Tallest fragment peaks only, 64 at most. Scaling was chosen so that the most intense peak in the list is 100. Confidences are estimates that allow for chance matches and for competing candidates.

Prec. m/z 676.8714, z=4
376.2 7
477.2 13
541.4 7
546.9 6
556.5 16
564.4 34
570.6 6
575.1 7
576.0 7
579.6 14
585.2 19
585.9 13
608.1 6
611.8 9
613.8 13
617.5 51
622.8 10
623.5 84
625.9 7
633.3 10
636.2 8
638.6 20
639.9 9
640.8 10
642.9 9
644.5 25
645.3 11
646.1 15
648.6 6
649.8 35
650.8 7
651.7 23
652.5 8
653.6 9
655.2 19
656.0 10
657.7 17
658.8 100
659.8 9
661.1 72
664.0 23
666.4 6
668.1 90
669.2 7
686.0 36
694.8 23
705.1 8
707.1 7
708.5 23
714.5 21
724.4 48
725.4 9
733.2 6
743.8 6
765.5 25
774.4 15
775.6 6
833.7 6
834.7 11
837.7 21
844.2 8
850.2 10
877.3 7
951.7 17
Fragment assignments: y1 (376.2), y2 (477.2), y3 (564.4), y4 (724.4), y5 (837.7), y6 (951.7), b5 (774.4), b9++ (708.5), b10++ (765.5), b14+++ (661.1), b7++ or b13+++ (623.5), y4 isotope (725.4)
Interpretation: (+229.16)-STQLDK(+229.16)NVANHSNIC(+57.02)STK(+229.16) (high, 98%)
Mods: a TMT 6/10/11-plex tag on the N-terminus, a TMT 6/10/11-plex tag on K6, carbamidomethylation on C15 and a TMT 6/10/11-plex tag on K18
Elemental formula: C105[13C]12H197N30[15N]3O37S
Theoretical neutral mass: 2703.4582 Da
Cleavages seen: 9 of 17
From protein: Telomere length regulator protein RIF1 (RIF1, P29539)
Organism: Saccharomyces cerevisiae
Observed mass: 2703.456 Da
Stretches of unproven order: S1-D5, K6-A9, H11-S12

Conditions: The sample was taken from Saccharomyces cerevisiae. Fragment tolerance: 0.5 m/z.